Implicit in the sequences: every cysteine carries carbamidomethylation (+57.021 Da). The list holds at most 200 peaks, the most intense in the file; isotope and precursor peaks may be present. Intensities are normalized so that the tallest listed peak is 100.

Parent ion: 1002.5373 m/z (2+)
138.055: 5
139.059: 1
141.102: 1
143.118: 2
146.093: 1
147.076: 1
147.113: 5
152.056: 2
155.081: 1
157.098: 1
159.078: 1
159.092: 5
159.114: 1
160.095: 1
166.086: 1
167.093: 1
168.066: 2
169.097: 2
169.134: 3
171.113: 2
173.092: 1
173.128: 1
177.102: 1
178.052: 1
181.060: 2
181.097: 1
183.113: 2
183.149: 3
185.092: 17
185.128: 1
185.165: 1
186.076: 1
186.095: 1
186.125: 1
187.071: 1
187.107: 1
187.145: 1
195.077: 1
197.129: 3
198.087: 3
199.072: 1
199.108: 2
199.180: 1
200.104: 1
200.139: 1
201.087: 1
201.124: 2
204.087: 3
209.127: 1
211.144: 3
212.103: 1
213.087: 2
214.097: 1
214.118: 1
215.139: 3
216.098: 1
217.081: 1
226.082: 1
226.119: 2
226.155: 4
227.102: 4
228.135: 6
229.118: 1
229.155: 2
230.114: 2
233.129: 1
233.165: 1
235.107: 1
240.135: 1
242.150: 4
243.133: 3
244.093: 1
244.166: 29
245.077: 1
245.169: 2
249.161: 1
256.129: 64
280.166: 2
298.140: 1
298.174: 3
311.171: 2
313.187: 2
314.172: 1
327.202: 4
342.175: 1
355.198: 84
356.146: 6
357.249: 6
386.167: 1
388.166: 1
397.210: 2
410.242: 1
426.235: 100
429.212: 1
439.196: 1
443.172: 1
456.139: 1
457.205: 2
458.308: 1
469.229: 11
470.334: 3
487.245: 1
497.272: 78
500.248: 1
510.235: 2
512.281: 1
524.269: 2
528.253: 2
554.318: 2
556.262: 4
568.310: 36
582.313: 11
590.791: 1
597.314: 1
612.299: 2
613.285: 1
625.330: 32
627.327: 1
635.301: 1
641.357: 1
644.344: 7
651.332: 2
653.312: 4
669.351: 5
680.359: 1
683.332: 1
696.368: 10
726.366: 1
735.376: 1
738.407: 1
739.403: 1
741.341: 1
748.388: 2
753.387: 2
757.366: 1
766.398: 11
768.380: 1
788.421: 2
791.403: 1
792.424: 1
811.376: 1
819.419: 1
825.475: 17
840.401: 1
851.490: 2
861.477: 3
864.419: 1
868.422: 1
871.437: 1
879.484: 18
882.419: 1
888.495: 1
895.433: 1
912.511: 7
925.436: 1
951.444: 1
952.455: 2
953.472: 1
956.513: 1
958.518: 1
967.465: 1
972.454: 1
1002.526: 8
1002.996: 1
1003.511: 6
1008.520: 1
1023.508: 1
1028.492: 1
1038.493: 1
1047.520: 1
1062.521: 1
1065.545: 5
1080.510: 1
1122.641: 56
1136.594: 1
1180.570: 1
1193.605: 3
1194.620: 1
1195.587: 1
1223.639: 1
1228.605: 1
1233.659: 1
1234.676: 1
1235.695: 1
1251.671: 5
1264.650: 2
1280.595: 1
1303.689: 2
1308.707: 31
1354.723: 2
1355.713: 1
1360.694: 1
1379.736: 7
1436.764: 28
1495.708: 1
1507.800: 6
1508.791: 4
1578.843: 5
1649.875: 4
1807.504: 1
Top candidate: [+42.0106]-AAAVAAAGAGEPLSPEELLPK (0.99)
Calculated monoisotopic mass: 2003.0575 Da; Precursor error: +1.3 ppm; Explained intensity: 77%; Cleavages seen: 16 of 20; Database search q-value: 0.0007; Source protein: Mitochondrial import receptor subunit TOM22 homolog (Tomm22, Q9CPQ3); Position in protein: 2-22; Protein's organism: Mus musculus; Order not fixed by the main ion series: A1-A2, P12-L13, P15-E17
Peaks accounted for:
143.118 int. AV-CO
147.113 y1
157.098 a2
159.078 int. GE-CO
171.113 int. AV
173.128 int. LS-CO
183.113 int. LS-H2O
183.149 int. PL-CO
185.092 b2
187.071 int. GE
199.108 int. EP-CO
200.104 int. AAG
201.124 int. LS
211.144 int. PL
214.118 int. AAA
215.139 int. EL-CO
226.155 y2-H2O
227.102 int. EP
228.135 a3
242.150 int. AAV
243.133 int. EL
244.166 y2
245.169 y2 iso1
256.129 b3
280.166 int. PLS-H2O
298.174 int. PLS
313.187 int. AAVA
327.202 a4
355.198 b4
356.146 int. PEE
357.249 y3
397.210 int. GEPL
426.235 b5
469.229 int. PEEL
470.334 y4
497.272 b6
524.269 int. PLSPE
568.310 b7
582.313 int. PEELL
625.330 b8
653.312 int. PLSPEE
696.368 b9
735.376 b10-H2O
753.387 b10
825.475 y7
864.419 b11-H2O
912.511 y8
1122.641 y10
1308.707 y12
1379.736 y13
1436.764 y14
1507.800 y15
1508.791 y15 iso1
1578.843 y16
1649.875 y17

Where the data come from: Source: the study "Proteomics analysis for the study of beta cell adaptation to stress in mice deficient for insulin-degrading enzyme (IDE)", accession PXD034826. The sample under study is from Mus musculus. The sample: strain: NOD; material: pancreatic islets. Protease: trypsin. Measured on timsTOF. Peaks come from MaxQuant's processed lists, in which most multiply charged fragments are given as 1+.